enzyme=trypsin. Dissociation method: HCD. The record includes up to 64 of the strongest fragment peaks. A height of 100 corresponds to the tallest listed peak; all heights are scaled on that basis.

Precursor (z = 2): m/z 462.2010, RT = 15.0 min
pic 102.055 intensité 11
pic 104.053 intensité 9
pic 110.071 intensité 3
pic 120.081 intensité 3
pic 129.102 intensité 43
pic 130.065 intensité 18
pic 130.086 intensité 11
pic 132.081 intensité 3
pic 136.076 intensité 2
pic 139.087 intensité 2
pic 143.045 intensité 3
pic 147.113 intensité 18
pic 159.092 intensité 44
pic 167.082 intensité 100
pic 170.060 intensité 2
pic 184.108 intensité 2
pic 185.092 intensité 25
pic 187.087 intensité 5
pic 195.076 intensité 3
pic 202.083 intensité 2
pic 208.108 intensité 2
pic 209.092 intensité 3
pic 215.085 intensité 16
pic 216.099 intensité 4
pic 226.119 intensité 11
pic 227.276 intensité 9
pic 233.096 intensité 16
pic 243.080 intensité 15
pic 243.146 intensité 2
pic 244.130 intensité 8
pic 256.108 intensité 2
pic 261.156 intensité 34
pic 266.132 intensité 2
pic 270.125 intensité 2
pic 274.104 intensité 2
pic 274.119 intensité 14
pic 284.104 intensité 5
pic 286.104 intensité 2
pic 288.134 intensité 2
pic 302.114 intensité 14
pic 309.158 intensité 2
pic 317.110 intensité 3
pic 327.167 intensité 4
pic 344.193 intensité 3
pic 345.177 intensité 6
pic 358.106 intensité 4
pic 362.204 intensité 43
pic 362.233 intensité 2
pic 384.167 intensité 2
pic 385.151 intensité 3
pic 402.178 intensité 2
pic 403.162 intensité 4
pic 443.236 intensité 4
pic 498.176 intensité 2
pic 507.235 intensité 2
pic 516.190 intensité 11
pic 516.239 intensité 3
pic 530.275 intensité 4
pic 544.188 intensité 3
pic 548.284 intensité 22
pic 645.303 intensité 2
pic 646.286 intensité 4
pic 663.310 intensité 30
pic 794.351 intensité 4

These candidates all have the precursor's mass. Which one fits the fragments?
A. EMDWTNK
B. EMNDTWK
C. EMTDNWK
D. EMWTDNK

A, namely EMDWTNK. Matches (b and y ions) = 6 for A, 3 for B, 3 for C and 4 for D.

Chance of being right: 99%
Matched peaks: a1 at 102.055, M immonium at 104.053, y1-H2O at 129.102, y1-NH3 at 130.086, y1 at 147.113, W immonium at 159.092, int(TN) at 216.099, a2 at 233.096, b2-H2O at 243.080, y2-H2O at 243.146, y2-NH3 at 244.130, y2 at 261.156, y4-NH3²⁺ at 266.132, int(WT-H2O) at 270.125, int(DW-CO) at 274.119, int(WT) at 288.134, int(DW) at 302.114, y3-H2O at 344.193, y3-NH3 at 345.177, b3-H2O at 358.106, y3 at 362.204, int(WTN-H2O) at 384.167, int(DWT-H2O) at 385.151, int(WTN) at 402.178, int(DWT) at 403.162, y4-H2O at 530.275, b4-H2O at 544.188, y4 at 548.284, y5-H2O at 645.303, y5-NH3 at 646.286, y5 at 663.310, y6 at 794.351